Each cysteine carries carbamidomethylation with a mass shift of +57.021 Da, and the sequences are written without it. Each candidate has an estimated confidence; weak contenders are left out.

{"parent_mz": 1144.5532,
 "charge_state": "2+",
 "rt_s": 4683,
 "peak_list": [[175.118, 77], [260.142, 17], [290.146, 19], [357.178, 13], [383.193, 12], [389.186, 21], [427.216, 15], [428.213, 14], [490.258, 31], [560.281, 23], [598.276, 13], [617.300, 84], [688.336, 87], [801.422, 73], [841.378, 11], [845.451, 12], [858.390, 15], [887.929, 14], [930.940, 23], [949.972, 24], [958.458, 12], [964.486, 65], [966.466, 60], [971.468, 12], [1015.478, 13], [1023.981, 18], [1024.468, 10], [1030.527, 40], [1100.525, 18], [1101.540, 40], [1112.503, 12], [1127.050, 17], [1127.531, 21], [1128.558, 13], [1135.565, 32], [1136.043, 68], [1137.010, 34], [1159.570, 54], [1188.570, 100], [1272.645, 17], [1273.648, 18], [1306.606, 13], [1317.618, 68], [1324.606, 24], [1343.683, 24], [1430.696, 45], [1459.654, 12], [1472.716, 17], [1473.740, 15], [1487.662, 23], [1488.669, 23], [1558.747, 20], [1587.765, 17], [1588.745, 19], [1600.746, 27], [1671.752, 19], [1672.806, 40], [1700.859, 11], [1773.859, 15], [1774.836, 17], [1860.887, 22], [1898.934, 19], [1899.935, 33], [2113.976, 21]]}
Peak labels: 1188.570: y11, 688.336: y7, 617.300: y6, 175.118: y1, 801.422: y8, 1136.043: precursor-17^2, 1317.618: y12, 964.486: y9, 966.466: y18^2, 1430.696: y13, 1101.540: y10, 1672.806: y15, 1135.565: precursor-18^2, 1600.746: b15, 1324.606: b13, 1488.669: b14 13C, 1487.662: b14, 930.940: y17^2, 560.281: y5, 1860.887: y17, 2113.976: b21, 1558.747: y14, 290.146: y2, 1023.981: y19^2, 1100.525: b11, 858.390: b9, 1773.859: y16, 428.213: b5, 357.178: b4, 1306.606: b13-18, 598.276: b7-18, 1015.478: y19-17^2, 971.468: b10, 841.378: b9-17
First choice: AGIDASTNQLESHYLAGGNVDR - 0.99
Molecular formula: C95H150N30O36
Share of listed intensity explained: 67%
Bonds covered: 17 of 21
From protein: Flotillin-like protein FloA (floA, A0ABM5LZ58)
Protein positions: 69-90
Organism: Bacillus atrophaeus
Likely co-fragmented peptide: MKEPTLDEAIEGQQQVTVDR, 2+, precursor 1144.07. Ions: 260.142: b2, 389.186: b3, 490.258: y4, 845.451: y7, 1030.527: y9, 1128.558: b10, 1159.570: y10, 1272.645: y11, 1343.683: y12, 1587.765: y14, 1898.934: y17

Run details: Biological source: Bacillus atrophaeus ATCC 9372. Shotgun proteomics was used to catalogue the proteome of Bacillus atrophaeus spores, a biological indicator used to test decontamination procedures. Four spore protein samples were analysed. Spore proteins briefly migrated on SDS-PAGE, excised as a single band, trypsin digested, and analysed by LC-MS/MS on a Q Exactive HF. Experimental condition: strain: ATCC 9372; material: spores; extract: SDS-PAGE single band, trypsin digest. The protease used was trypsin. Measurements were performed with Q Exactive HF as the instrument.